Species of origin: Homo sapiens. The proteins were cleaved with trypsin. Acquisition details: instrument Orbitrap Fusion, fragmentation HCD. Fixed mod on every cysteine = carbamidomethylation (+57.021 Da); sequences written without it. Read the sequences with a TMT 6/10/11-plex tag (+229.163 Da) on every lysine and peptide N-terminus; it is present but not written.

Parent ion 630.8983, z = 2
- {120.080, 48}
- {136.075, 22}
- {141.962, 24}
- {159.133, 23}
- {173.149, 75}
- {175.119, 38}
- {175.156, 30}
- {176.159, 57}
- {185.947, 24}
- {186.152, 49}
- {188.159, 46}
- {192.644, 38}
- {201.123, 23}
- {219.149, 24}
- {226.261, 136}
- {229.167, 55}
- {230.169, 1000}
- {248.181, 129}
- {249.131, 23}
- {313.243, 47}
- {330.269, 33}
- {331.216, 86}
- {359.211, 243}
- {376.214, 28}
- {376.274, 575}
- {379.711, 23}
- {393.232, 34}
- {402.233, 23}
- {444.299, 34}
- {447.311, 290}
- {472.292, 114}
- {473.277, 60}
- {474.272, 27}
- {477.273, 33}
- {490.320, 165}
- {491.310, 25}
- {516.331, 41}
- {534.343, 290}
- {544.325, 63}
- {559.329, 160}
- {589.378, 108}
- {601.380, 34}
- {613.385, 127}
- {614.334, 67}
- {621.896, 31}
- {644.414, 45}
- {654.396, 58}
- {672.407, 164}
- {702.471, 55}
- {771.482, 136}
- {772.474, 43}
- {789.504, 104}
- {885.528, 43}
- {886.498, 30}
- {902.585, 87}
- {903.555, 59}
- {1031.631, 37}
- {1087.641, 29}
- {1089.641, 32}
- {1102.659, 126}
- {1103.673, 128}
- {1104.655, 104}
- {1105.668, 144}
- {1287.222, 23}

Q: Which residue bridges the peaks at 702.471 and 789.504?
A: The step is 87.033; serine (S) has residue mass 87.032 and matches it.

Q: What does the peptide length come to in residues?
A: A total of 7 residues.

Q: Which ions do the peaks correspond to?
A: 376.274 -> y1, 490.320 -> y2, 589.378 -> y3, 702.471 -> y4, 789.504 -> y5, 902.585 -> y6, 359.211 -> b1, 472.292 -> b2, 559.329 -> b3, 672.407 -> b4, 771.482 -> b5, 885.528 -> b6, 772.474 -> y5-NH3, 654.396 -> b4-H2O, 331.216 -> a1, 444.299 -> a2, 644.414 -> a4, 621.896 -> precursor-H2O^2, 230.169 -> whole tag

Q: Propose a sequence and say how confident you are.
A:
1) ELSLVNK, probability 0.99

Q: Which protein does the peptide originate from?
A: LIM domain and actin-binding protein 1 (LIMA1, Q9UHB6), residues 22 to 28.

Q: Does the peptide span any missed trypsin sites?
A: No, none.

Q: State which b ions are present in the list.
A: b1, b2, b3, b4, b5 and b6.

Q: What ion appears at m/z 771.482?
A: The peak at m/z 771.482 comes from b5, that is, the first 5 residues (ELSLV), charge 1+.